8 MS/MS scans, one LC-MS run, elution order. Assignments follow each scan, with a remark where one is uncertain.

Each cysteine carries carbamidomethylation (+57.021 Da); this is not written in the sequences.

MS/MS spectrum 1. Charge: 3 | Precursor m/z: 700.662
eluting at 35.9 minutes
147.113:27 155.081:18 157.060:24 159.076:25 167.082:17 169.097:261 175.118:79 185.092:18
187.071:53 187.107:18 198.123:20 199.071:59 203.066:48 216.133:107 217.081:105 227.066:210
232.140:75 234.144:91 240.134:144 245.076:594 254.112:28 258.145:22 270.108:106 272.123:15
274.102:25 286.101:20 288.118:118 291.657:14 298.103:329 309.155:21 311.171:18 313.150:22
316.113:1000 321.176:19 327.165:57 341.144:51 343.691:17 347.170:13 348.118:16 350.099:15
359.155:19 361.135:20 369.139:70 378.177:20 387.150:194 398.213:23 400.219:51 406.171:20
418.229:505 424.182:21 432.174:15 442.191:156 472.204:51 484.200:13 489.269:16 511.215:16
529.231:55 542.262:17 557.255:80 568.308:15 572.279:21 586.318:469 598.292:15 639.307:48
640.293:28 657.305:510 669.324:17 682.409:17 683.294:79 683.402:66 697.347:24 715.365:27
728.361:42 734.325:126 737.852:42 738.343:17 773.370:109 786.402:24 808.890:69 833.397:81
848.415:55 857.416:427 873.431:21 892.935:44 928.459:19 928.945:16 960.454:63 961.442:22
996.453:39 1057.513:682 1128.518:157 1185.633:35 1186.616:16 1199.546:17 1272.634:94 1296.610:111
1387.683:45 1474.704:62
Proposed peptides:
#1 [Acetyl]-SDAAPAASDSKPSSAEPAPSSK, highly likely, 85%
#2 something else, less likely, 15%
Order taken from the database: S1-D2, S8-D9, S10-K11
Fragment assignments: 147.113 = y1, 159.076 = internal AS, 167.082 = internal PS-H2O, 169.097 = internal AP, 185.092 = internal PS, 187.071 = internal DA, 203.066 = internal SD, 216.133 = y2-H2O, 217.081 = a2, 227.066 = b2-H2O, 234.144 = y2, 240.134 = internal AAP, 245.076 = b2, 254.112 = internal PSS-H2O, 272.123 = internal PSS, 274.102 = internal ASD, 288.118 = a3, 298.103 = b3-H2O, 311.171 = internal AAPA, 316.113 = b3, 321.176 = y3, 327.165 = internal PAAS, 359.155 = a4, 361.135 = internal ASDS, 369.139 = b4-H2O, 387.150 = b4, 400.219 = y4-H2O, 418.229 = y4, 442.191 = internal PAASD, 472.204 = internal PSSAE, 484.200 = b5, 489.269 = y5, 568.308 = y6-H2O, 586.318 = y6, 697.347 = y7-H2O, 715.365 = y7, 737.852 = y15++, 773.370 = y16++, 786.402 = y8, 808.890 = y17++, 848.415 = y18-H2O++, 857.416 = y18++, 873.431 = y9, 892.935 = y19++, 928.459 = y20++, 960.454 = y10, 1057.513 = y11, 1272.634 = y13, 1474.704 = y15

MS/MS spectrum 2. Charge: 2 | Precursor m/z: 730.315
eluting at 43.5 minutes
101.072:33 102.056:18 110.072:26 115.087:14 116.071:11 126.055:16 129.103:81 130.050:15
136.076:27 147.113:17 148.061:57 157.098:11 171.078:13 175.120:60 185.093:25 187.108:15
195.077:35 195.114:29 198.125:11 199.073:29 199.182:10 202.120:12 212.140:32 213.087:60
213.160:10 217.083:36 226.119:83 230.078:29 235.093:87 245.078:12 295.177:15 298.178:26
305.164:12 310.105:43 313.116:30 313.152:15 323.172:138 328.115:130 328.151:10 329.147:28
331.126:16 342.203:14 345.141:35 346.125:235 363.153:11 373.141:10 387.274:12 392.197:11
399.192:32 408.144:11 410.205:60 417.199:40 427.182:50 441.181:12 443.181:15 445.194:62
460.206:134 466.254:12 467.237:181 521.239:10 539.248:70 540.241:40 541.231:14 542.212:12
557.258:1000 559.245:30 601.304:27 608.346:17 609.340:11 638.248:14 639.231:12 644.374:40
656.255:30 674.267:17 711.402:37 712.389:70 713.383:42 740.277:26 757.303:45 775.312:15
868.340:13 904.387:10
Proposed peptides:
#1 [Acetyl]-TSDVNDTQPPQSE, highly likely, 85%
#2 something else, less likely, 15%
Order taken from the database: T1-D3, N5-D6
Fragment assignments: 101.072 = imm Q, 102.056 = imm E, 116.071 = a1, 130.050 = y1-H2O, 148.061 = y1, 195.114 = internal PP, 198.125 = internal QP-CO, 213.087 = b2-H2O, 217.083 = y2-H2O, 226.119 = internal QP, 230.078 = internal ND, 235.093 = y2, 313.116 = internal NDT-H2O, 313.152 = internal PQS, 323.172 = internal QPP, 328.115 = b3-H2O, 329.147 = internal DVN, 331.126 = internal NDT, 345.141 = y3-H2O, 346.125 = b3, 363.153 = y3, 410.205 = internal PPQS, 417.199 = a4, 427.182 = b4-H2O, 443.181 = y4-NH3, 445.194 = b4, 460.206 = y4, 539.248 = y5-H2O, 541.231 = b5-H2O, 542.212 = b5-NH3, 557.258 = y5, 656.255 = b6-H2O, 674.267 = b6, 757.303 = b7-H2O, 775.312 = b7

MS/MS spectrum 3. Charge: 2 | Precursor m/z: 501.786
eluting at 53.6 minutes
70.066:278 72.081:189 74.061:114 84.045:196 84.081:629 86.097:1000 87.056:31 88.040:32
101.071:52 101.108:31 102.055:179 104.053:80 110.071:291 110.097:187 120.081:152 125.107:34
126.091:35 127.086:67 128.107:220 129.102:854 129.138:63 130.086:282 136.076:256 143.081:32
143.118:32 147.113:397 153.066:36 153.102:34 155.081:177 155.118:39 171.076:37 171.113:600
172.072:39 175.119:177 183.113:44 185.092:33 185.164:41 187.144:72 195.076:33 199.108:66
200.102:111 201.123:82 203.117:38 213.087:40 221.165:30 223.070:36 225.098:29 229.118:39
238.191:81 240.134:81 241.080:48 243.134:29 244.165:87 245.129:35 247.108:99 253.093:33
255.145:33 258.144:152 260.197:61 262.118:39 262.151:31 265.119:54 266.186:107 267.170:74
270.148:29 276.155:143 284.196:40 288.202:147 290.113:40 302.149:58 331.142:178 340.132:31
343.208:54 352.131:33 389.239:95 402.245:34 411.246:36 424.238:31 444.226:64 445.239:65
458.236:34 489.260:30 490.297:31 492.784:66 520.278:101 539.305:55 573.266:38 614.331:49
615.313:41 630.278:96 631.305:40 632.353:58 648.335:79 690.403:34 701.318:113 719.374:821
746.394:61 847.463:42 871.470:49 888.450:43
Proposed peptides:
#1 [Acetyl]-LKAQMIEK, highly likely, 90%
Order taken from the database: none
Fragment assignments: 84.045 = imm E-H2O, 84.081 = imm K-NH3, 86.097 = imm L/I, 101.071 = imm Q, 101.108 = imm K, 102.055 = imm E, 104.053 = imm M, 128.107 = a1, 129.102 = y1-H2O, 130.086 = y1-NH3, 147.113 = y1, 258.144 = y2-H2O, 266.186 = b2-H2O, 267.170 = b2-NH3, 276.155 = y2, 284.196 = b2, 331.142 = internal AQM, 389.239 = y3, 424.238 = y7++, 444.226 = internal AQMI, 492.784 = precursor-H2O++, 520.278 = y4, 614.331 = b5, 631.305 = y5-NH3, 648.335 = y5, 719.374 = y6, 847.463 = y7

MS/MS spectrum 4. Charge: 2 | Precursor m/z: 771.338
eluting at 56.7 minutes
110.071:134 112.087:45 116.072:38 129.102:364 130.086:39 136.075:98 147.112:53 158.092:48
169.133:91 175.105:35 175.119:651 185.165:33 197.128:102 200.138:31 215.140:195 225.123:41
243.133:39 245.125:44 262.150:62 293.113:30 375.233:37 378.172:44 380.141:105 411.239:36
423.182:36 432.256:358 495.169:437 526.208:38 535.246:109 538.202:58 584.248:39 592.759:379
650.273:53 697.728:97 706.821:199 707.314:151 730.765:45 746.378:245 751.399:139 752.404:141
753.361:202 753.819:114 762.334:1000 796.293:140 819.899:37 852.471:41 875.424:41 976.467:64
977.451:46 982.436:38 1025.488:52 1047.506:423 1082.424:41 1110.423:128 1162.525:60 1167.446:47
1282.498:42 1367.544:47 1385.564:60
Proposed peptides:
#1 ELDDATEANEGLSR and a sodium ion in place of a proton (+21.982 Da), position not fixed by the fragments, highly likely, 90%
Fragment assignments: 112.087 = imm R-NH3, 158.092 = y1-NH3, 175.119 = y1, 215.140 = a2, 225.123 = b2-H2O, 243.133 = b2, 245.125 = y2-NH3, 262.150 = y2, 375.233 = y3, 380.141 = b3, 432.256 = y4, 495.169 = b4, 650.273 = y12++, 706.821 = y13++, 746.378 = y7, 762.334 = precursor-H2O++, 796.293 = b7, 875.424 = y8, 976.467 = y9, 1047.506 = y10, 1082.424 = a10, 1110.423 = b10, 1162.525 = y11, 1167.446 = b11, 1282.498 = y12-NH3, 1367.544 = b13

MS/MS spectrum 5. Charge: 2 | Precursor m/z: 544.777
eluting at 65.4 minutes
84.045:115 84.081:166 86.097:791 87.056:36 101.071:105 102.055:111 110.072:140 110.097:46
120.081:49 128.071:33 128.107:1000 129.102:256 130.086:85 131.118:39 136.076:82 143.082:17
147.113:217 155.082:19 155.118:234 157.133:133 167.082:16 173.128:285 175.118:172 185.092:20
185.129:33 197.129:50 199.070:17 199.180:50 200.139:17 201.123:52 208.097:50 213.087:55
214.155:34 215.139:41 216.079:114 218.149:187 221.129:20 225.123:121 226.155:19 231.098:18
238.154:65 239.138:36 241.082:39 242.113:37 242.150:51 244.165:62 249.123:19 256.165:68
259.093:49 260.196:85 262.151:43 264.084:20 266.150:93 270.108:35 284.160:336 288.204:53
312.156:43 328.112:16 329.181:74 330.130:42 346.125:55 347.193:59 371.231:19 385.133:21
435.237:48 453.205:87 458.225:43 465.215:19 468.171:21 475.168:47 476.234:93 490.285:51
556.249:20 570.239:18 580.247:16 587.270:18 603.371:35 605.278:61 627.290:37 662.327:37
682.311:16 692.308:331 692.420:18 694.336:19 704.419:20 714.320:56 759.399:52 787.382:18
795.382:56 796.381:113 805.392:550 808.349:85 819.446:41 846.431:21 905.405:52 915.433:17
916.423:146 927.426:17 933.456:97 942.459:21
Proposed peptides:
#1 [Delta:H(2)C(2)]-ENDTLTEIK, more likely than not, 70%
#2 something else, less likely, 30%
Fragment assignments: 84.045 = imm E-H2O, 84.081 = imm K-NH3, 86.097 = imm L/I, 87.056 = imm N, 102.055 = imm E, 128.071 = a1, 129.102 = y1-H2O, 130.086 = y1-NH3, 147.113 = y1, 242.113 = a2, 260.196 = y2, 270.108 = b2, 371.231 = y3-H2O, 385.133 = b3, 468.171 = b4-H2O, 490.285 = y4, 603.371 = y5, 682.311 = b6-H2O, 704.419 = y6, 819.446 = y7

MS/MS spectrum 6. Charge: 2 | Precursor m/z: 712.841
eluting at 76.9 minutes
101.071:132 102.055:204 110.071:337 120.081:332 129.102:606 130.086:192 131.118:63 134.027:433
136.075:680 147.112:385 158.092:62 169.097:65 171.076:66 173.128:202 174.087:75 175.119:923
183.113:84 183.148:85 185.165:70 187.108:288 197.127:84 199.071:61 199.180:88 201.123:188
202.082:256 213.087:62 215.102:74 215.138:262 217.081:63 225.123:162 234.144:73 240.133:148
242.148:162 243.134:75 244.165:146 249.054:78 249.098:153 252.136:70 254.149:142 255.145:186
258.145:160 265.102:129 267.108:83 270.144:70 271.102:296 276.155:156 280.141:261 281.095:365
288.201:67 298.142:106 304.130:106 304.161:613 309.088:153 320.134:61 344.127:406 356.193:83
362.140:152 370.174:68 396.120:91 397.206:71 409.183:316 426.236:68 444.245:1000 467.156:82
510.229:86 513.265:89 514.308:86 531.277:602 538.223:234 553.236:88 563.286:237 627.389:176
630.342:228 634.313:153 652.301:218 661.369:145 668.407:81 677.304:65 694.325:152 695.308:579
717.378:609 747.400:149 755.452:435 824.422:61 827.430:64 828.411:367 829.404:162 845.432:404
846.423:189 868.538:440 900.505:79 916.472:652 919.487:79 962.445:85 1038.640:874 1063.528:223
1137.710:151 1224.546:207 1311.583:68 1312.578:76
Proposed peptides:
#1 LSCFAQSVSPAEK isolated at M+1, less likely, 35%
#2 something else, more likely than not, 65%
Fragment assignments: 101.071 = imm Q, 102.055 = imm E, 120.081 = imm F, 129.102 = y1-H2O, 130.086 = y1-NH3, 147.112 = y1, 173.128 = a2, 183.113 = b2-H2O, 201.123 = b2, 258.145 = y2-H2O, 276.155 = y2, 426.236 = y4-H2O, 444.245 = y4, 513.265 = y5-H2O, 531.277 = y5, 630.342 = y6, 717.378 = y7, 827.430 = y8-H2O, 828.411 = y8-NH3, 845.432 = y8, 916.472 = y9, 962.445 = b9-H2O, 1063.528 = y10

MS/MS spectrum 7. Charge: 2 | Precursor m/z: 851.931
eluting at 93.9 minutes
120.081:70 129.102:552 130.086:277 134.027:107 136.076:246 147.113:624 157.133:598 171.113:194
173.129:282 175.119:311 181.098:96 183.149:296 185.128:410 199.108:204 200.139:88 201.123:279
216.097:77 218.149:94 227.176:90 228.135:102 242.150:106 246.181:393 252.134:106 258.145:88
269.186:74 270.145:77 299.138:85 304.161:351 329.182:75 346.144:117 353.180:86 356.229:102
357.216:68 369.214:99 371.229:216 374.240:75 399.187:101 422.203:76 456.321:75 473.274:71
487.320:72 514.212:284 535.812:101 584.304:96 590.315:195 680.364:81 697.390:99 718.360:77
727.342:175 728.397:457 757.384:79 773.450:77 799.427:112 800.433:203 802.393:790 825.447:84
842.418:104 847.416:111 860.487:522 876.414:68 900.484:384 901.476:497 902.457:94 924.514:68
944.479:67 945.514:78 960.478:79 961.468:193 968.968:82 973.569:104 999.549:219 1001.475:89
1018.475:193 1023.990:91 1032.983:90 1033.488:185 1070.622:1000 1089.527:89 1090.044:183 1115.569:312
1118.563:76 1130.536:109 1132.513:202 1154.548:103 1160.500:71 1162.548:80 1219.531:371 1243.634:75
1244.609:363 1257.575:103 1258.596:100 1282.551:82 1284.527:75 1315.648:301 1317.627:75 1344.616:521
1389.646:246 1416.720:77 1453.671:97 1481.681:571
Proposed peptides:
#1 SLLGLSNSEPN[Deamidated]GSVEAK, highly likely, 95%
Order taken from the database: S1-L2, S8-E9, P10-N11, G12-E15
Fragment assignments: 129.102 = y1-H2O, 130.086 = y1-NH3, 147.113 = y1, 173.129 = a2, 200.139 = y2-H2O, 201.123 = b2, 218.149 = y2, 258.145 = internal GLS, 329.182 = y3-H2O, 371.229 = b4, 590.315 = y6, 802.393 = y8, 1018.475 = y10, 1132.513 = y11, 1219.531 = y12, 1389.646 = y14

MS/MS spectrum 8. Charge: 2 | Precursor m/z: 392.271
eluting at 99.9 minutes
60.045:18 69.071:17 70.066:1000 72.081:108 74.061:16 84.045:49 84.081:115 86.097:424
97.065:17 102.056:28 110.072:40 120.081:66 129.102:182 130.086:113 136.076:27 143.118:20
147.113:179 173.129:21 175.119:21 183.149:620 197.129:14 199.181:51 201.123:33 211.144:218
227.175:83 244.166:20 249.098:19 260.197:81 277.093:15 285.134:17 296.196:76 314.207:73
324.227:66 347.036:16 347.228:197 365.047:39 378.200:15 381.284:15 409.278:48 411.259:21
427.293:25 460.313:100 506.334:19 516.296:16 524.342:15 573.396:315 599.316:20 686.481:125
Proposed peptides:
#1 [Delta:H(2)C(2)]-ALLLSLK, highly likely, 85%
#2 something else, less likely, 15%
Order taken from the database: none
Fragment assignments: 60.045 = imm S, 70.066 = a1, 84.081 = imm K-NH3, 86.097 = imm L/I, 129.102 = y1-H2O, 130.086 = y1-NH3, 147.113 = y1, 173.129 = internal LS-CO, 183.149 = a2, 199.181 = internal LL-CO, 201.123 = internal LS, 211.144 = b2, 227.175 = internal LL, 260.197 = y2, 296.196 = internal LLS-H2O, 314.207 = internal LLS, 324.227 = b3, 347.228 = y3, 427.293 = internal LLLS, 460.313 = y4, 506.334 = b5-H2O, 524.342 = b5, 573.396 = y5, 686.481 = y6

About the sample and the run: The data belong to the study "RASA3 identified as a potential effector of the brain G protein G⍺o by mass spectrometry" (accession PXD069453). Taxon: Mus musculus. Sample conditions: material: whole brain lysate immunoprecipitate; treatment: anti-Gαo IP, GTPγS; dose: 100 µM nucleotide; extract: gel plug in-gel tryptic digest. The enzyme used for digestion was trypsin. Instrument = Q Exactive Plus.